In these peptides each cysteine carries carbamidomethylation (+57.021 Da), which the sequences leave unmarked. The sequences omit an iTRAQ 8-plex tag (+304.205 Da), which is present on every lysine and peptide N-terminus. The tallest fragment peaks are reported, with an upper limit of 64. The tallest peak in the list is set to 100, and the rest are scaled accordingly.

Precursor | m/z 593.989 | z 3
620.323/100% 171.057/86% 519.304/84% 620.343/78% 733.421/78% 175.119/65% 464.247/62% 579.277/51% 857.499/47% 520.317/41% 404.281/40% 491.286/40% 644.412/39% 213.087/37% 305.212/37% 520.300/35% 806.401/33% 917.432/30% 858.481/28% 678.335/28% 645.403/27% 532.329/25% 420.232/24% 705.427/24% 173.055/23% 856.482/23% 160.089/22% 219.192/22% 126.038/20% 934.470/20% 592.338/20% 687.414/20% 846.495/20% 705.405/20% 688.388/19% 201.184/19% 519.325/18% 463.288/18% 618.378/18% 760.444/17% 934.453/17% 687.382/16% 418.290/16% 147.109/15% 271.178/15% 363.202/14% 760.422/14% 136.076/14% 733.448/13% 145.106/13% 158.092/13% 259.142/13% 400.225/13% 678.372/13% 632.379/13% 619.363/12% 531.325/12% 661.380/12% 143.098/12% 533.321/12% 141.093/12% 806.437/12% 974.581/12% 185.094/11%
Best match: WELLQQVDTSTR (very strong)
Elemental formula: C71[13C]7H126N21[15N]O25 | Backbone bonds with an ion: 10 of 11 | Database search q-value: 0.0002 | Neutral mass: 1778.945 Da
Labelled peaks: {"y1-NH3+": 158.092, "y1+": 175.119, "y2-NH3+": 259.142, "tag ion": 305.212, "y3+": 363.202, "a1+": 463.288, "y4+": 464.247, "b1+": 491.286, "y5+": 579.277, "a2+": 592.338, "b2+": 620.343, "y6+": 678.335, "a3+": 705.427, "b3+": 733.421, "y7+": 806.401, "b4+": 846.495, "y8-NH3+": 917.432, "y8+": 934.453, "b5+": 974.581}

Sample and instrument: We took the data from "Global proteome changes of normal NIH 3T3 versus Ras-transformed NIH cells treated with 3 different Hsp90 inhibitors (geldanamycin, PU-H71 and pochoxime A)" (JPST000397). Sample organism: Mus musculus. Recorded for this sample: material: cultured fibroblast cells; time: 24 h treatment; medium: DMEM with 10% fetal bovine serum; mixed in run: normal NIH-3T3 and Ras-transformed NIH-3T3 cells treated with vehicle (DMSO), geldanamycin, PU-H71 or pochoxime A. For digestion, trypsin was used. Source instrument: TripleTOF 5600.